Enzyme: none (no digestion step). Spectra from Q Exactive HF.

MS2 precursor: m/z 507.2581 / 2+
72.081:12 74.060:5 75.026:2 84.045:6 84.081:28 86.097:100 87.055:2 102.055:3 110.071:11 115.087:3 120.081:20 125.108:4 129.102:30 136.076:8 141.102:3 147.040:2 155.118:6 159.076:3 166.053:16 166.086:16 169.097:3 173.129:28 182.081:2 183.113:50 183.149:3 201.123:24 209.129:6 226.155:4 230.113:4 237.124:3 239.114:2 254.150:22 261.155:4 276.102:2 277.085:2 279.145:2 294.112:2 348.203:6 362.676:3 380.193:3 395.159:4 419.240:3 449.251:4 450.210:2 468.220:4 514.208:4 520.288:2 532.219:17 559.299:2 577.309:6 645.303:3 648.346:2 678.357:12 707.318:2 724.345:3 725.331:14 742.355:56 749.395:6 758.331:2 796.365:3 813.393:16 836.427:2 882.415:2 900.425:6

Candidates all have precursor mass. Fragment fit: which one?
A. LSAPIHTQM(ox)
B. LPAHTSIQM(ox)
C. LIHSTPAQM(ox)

Which one? A, LSAPIHTQM(ox).

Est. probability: 0.99
Peak labels:
86.097,Imm-L/I
742.355,y6
183.113,b2-H2O
173.129,a2
201.123,b2
254.150,b3-H2O
532.219,y4
813.393,y7
166.053,y1
725.331,y6-NH3
678.357,y6-CH4SO
110.071,Imm-H
900.425,y8
577.309,int PIHTQ
749.395,y7-CH4SO
84.045,Imm-Q-NH3
348.203,int PIH
74.060,Imm-T
514.208,y4-H2O
230.113,y2-CH4SO
395.159,y3
468.220,y4-CH4SO
449.251,int PIHT
645.303,y5
419.240,int APIH
362.676,y6-H2O^2
169.097,int AP
724.345,y6-H2O
796.365,y7-NH3
102.055,y1-CH4SO
141.102,int AP-CO
159.076,int SA
239.114,int HT
294.112,y2
277.085,y2-NH3
836.427,y8-CH4SO
276.102,y2-H2O
882.415,y8-H2O